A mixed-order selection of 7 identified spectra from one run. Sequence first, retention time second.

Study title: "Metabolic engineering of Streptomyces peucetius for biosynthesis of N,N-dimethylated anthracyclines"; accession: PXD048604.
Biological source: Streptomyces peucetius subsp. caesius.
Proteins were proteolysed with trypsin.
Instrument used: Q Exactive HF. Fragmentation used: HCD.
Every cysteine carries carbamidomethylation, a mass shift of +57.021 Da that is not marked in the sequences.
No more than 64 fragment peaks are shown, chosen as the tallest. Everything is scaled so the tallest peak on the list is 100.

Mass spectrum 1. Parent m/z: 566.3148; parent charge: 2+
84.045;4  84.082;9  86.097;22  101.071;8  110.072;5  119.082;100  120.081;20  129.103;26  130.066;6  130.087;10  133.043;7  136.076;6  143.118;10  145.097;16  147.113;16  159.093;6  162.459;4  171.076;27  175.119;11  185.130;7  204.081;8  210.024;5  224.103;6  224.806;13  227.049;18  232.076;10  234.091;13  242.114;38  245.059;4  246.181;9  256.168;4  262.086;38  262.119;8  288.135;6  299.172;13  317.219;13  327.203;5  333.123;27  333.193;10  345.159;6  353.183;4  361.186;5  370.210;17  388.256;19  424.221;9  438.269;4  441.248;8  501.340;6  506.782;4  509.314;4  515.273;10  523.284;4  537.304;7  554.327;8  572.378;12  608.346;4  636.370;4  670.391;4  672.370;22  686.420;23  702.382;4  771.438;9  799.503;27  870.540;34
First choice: TCALNALAAVK
Estimated confidence: 99%
Marked peaks: Imm-K-NH3 at 84.08 | Imm-L/I at 86.10 | y1-H2O at 129.10 | y1-NH3 at 130.09 | Imm-C(cam) at 133.04 | y1 at 147.11 | a2 at 234.09 | y2 at 246.18 | internal ALA at 256.17 | b2 at 262.09 | internal ALN at 299.17 | y3 at 317.22 | internal ALAA at 327.20 | b3 at 333.12 | internal CAL at 345.16 | internal ALNA at 370.21 | y4 at 388.26 | y5 at 501.34 | y6 at 572.38 | y7 at 686.42 | y8 at 799.50 | y9 at 870.54
tR = 42.3 min

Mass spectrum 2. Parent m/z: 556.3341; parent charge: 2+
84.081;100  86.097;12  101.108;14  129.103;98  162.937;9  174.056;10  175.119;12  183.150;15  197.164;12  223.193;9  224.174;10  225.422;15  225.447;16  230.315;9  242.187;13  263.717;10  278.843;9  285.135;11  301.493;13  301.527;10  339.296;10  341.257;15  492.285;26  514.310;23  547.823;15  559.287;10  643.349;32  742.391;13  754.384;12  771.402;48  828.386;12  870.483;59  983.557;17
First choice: KLVQEGRPGK
Estimated confidence: 99%
Marked peaks: Imm-K-NH3 at 84.08 | Imm-L/I at 86.10 | a1 at 101.11 | y1-H2O at 129.10 | b2-H2O at 224.17 | b2 at 242.19 | b3 at 341.26 | y9++ at 492.29 | y5 at 514.31 | p-NH3++ at 547.82 | y6 at 643.35 | y7-NH3 at 754.38 | y7 at 771.40 | y8 at 870.48 | y9 at 983.56
tR = 16.0 min

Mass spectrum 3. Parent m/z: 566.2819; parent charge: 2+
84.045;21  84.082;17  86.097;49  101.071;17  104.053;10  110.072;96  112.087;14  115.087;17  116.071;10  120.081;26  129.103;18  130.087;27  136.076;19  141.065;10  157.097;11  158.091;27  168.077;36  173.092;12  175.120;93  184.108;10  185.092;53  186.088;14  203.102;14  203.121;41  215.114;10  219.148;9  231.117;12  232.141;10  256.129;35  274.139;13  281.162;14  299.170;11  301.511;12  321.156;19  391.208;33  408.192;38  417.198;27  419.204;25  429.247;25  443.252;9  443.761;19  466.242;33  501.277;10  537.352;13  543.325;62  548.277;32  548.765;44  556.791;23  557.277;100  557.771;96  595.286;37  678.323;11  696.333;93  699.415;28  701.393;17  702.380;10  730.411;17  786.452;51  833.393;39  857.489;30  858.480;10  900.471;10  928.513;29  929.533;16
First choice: QGLHTESFGR
Estimated confidence: 99%
Marked peaks: Imm-E-H2O at 84.05 | Imm-L/I at 86.10 | a1 at 101.07 | Imm-H at 110.07 | Imm-R-NH3 at 112.09 | Imm-F at 120.08 | a2 at 158.09 | b2-H2O at 168.08 | y1 at 175.12 | b2 at 186.09 | y2-NH3 at 215.11 | y2 at 232.14 | b3-H2O at 281.16 | b3 at 299.17 | y7-H2O++ at 408.19 | y7++ at 417.20 | b4-NH3 at 419.20 | y4 at 466.24 | p-H2O++ at 557.28 | p-NH3++ at 557.77 | y5 at 595.29 | y6-H2O at 678.32 | y6 at 696.33 | y7 at 833.39
tR = 24.4 min

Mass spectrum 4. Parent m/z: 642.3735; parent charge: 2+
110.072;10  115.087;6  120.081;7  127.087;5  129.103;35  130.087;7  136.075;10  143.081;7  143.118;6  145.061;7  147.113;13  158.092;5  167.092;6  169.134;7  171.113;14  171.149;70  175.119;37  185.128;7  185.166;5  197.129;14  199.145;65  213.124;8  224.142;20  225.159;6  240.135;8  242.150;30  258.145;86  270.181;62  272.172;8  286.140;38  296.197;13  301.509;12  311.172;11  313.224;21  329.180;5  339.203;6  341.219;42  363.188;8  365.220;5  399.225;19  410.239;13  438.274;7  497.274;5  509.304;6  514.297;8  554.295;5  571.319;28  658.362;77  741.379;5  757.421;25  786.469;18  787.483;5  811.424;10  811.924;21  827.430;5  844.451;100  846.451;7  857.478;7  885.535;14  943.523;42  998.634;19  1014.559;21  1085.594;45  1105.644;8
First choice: VVAAVSVSGPIER
Estimated confidence: 99%
Marked peaks: internal AA-CO at 115.09 | internal AA at 143.08 | internal VA-CO at 143.12 | internal SG at 145.06 | y1-NH3 at 158.09 | internal VA at 171.11 | a2 at 171.15 | y1 at 175.12 | b2 at 199.15 | internal AVS-H2O at 240.14 | internal VAA at 242.15 | internal AVS at 258.15 | b3 at 270.18 | a4 at 313.22 | internal AAVS at 329.18 | b4 at 341.22 | y4-NH3 at 497.27 | b6-H2O at 509.30 | y4 at 514.30 | y5-NH3 at 554.30 | y5 at 571.32 | y7 at 757.42 | y8-NH3 at 827.43 | y8 at 844.45 | y9 at 943.52 | y10 at 1014.56 | y11 at 1085.59
tR = 37.0 min

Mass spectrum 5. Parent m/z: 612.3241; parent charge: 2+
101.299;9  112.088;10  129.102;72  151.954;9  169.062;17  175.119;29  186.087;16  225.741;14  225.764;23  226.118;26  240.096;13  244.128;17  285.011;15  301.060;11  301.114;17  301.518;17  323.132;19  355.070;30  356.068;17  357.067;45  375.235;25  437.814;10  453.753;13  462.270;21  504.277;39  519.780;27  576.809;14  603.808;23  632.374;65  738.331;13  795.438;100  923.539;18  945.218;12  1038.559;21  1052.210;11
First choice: ANDKYKELSR
Estimated confidence: 99%
Marked peaks: Imm-R-NH3 at 112.09 | b2-NH3 at 169.06 | y1 at 175.12 | b2 at 186.09 | internal DK at 244.13 | b3 at 301.11 | y3 at 375.24 | y7-NH3++ at 453.75 | y7++ at 462.27 | y4 at 504.28 | y8++ at 519.78 | y9++ at 576.81 | p-NH3++ at 603.81 | y5 at 632.37 | y6 at 795.44 | y7 at 923.54 | y8 at 1038.56
tR = 17.9 min

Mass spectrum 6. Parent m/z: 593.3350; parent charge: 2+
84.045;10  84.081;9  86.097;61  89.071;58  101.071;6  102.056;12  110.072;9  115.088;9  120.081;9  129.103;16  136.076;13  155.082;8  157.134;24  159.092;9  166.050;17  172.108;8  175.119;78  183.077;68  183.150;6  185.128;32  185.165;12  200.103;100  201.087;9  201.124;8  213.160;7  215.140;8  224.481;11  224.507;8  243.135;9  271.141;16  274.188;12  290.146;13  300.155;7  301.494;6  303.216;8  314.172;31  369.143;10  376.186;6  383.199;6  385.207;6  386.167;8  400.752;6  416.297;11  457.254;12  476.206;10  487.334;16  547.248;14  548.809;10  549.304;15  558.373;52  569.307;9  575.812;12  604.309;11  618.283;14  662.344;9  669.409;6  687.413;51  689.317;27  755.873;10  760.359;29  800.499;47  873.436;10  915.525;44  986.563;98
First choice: AQADLEAALKR
Estimated confidence: 99%
Marked peaks: Imm-E-H2O at 84.05 | Imm-K-NH3 at 84.08 | Imm-L/I at 86.10 | Imm-Q at 101.07 | Imm-E at 102.06 | internal AL-CO at 157.13 | a2 at 172.11 | y1 at 175.12 | b2-NH3 at 183.08 | internal AL at 185.13 | b2 at 200.10 | internal EA at 201.09 | internal LE-CO at 215.14 | internal LE at 243.14 | b3 at 271.14 | internal ADL at 300.16 | y2 at 303.22 | internal LEA at 314.17 | b4-NH3 at 369.14 | internal LEAA at 385.21 | b4 at 386.17 | y7++ at 400.75 | y3 at 416.30 | y4 at 487.33 | y10-H2O++ at 548.81 | y10-NH3++ at 549.30 | y5 at 558.37 | y6-H2O at 669.41 | y6 at 687.41 | y7 at 800.50 | y8 at 915.53 | y9 at 986.56
tR = 31.5 min

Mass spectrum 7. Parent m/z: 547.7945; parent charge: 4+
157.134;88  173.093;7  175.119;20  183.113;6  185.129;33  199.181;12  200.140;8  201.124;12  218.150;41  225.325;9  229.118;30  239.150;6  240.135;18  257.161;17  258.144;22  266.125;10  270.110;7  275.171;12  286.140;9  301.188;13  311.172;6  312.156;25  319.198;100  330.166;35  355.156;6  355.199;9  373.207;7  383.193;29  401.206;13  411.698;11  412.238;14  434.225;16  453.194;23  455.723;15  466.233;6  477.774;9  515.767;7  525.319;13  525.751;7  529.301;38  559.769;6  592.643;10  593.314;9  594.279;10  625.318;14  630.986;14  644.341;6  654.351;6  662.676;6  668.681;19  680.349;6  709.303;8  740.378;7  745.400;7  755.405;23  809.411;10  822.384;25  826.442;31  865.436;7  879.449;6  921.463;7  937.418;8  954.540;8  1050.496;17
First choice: ALLDAHRGGDVEKATEIHQK
Estimated confidence: 99%
Marked peaks: a2 at 157.13 | b2 at 185.13 | y2-H2O at 257.16 | y2-NH3 at 258.14 | y2 at 275.17 | internal KAT at 301.19 | b6++ at 311.17 | y3 at 412.24 | y8++ at 477.77 | y4 at 525.32 | y16+++ at 592.64 | y17+++ at 630.99 | y5 at 654.35 | y18+++ at 668.68 | y6 at 755.41 | y7-NH3 at 809.41 | y7 at 826.44 | y16-H2O++ at 879.45 | y8 at 954.54
tR = 26.8 min